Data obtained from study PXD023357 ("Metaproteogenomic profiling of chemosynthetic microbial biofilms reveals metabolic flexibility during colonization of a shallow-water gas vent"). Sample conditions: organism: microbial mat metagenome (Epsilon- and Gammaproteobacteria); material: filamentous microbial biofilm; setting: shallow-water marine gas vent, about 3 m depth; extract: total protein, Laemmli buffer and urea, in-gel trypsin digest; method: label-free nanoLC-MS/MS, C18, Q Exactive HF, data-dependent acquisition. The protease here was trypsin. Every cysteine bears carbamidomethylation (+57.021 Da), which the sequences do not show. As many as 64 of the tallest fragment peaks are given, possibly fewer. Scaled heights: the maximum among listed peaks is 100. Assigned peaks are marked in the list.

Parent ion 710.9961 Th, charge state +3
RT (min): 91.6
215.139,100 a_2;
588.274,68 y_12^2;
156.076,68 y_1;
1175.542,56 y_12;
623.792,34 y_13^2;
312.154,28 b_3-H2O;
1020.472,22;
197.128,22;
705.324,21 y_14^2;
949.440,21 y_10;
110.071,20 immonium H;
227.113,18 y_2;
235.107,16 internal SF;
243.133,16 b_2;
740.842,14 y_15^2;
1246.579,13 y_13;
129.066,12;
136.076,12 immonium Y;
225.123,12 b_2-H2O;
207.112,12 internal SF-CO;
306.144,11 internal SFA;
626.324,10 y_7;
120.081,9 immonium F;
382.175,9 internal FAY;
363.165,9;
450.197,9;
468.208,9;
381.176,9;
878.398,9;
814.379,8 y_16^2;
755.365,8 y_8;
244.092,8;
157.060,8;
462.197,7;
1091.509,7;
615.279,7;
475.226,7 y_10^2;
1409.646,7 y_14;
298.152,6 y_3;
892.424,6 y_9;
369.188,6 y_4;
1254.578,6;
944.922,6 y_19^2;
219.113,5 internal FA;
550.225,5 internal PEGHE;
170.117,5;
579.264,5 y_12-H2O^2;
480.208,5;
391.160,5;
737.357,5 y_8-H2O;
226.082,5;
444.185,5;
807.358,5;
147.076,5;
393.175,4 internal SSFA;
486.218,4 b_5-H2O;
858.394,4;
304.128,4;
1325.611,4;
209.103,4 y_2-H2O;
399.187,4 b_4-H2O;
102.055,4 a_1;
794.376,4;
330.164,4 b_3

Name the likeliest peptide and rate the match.
EISSSFAYAPEGHESGLAAAH
Probability: 0.99

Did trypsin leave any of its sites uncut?
Missed cleavages: none.

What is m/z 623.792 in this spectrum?
The peak at m/z 623.792 is y_13^2: the last 13 residues (APEGHESGLAAAH), charge 2+.

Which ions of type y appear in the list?
y1, y2, y3, y4, y7, y8, y9, y10, y12, y13, y14, y15, y16 and y19.